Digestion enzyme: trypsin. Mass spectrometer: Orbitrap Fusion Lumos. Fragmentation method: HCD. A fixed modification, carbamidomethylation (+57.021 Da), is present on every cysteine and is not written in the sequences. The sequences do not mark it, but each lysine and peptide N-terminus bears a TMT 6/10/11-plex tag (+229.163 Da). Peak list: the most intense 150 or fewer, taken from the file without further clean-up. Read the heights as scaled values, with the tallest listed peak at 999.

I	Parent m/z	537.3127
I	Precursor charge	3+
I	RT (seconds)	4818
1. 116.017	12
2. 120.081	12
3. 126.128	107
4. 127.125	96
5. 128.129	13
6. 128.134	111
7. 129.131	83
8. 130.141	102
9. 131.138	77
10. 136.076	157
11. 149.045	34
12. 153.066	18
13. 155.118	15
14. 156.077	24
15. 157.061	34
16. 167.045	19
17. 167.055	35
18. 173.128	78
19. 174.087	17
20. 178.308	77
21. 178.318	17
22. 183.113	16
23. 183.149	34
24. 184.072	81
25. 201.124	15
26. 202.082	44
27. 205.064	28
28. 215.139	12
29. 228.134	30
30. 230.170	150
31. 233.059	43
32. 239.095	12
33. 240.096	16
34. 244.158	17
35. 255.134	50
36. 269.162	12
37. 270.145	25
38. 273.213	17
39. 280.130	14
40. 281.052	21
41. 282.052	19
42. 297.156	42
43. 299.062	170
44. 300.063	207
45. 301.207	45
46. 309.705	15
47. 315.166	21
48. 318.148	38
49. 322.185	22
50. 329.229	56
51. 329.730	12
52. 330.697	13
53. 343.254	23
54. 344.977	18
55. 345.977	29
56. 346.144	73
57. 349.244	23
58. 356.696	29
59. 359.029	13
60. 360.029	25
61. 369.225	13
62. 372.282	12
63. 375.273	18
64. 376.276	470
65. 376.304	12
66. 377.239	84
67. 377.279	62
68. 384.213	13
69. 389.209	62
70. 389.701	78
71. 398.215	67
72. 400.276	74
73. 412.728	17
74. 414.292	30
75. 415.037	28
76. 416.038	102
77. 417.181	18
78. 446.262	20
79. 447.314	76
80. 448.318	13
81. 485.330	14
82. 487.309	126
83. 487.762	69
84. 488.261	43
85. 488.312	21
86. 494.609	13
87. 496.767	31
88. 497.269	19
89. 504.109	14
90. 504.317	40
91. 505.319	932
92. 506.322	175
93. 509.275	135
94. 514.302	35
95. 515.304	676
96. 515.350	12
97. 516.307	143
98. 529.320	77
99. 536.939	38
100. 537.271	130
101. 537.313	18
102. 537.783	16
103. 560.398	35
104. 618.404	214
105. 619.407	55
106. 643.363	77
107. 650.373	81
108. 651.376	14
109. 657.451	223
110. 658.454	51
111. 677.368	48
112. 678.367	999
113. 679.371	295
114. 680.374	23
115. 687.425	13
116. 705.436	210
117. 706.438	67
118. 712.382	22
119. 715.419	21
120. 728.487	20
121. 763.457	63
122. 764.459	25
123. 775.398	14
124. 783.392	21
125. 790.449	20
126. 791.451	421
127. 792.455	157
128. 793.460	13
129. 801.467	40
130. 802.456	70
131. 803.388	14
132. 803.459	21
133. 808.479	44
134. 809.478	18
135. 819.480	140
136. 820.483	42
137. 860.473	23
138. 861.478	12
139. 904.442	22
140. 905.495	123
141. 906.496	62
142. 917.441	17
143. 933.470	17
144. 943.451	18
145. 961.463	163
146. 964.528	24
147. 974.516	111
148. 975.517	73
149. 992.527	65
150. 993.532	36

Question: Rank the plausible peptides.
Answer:
1. AVDYLNSLEK - high, 99%

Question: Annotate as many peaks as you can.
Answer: b(4) 678.367; y(2) 505.319; b(3) 515.304; y(1) 376.276; b(5) 791.451; b(4) iso1 679.371; y(3) 618.404; y(4) 705.436; y(2) iso1 506.322; imm. Y 136.076; b(5) iso1 792.455; whole tag 230.170; b(3) iso1 516.307; y(5) 819.480; a(3) 487.309; b(6) 905.495; reporter 128.134; b(7)-18 974.516; reporter 126.128; reporter 130.141; reporter 127.125; reporter 129.131; NS-18 internal 184.072; a(4) 650.373; SL-28 internal 173.128; reporter 131.138; b(2) 400.276; b(7)-18 iso1 975.517; y(5)-17 802.456; y(4) iso1 706.438; b(7) 992.527; a(5) 763.457; y(1) iso1 377.279; b(6) iso1 906.496; y(3) iso1 619.407; b(1) 301.207; NS internal 202.082; LNS-18 internal 297.156; y(5) iso1 820.483; y(5)-18 801.467; b(7) iso1 993.532; LN internal 228.134; a(5) iso1 764.459; a(7) 964.528; b(4) iso2 680.374; a(3) iso1 488.312; LNS internal 315.166; y(5)-17 iso1 803.459; precursor(3+) 537.313; y(2)-18(2+) 244.158; a(1) 273.213; NS-28 internal 174.087; SL-18 internal 183.113; y(3)(2+) 309.705; SL internal 201.124; a(4) iso1 651.376; reporter 128.129; y(4)-18 687.425; b(5) iso2 793.460; a(2) 372.282

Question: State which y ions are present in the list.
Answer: y1, y2, y3, y4 and y5.

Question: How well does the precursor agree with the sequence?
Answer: Theoretical m/z 537.3116; mass error +2.1 ppm.

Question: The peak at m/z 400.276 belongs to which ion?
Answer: Peak m/z 400.276 -> b(2): the first 2 residues (AV), charge 1+.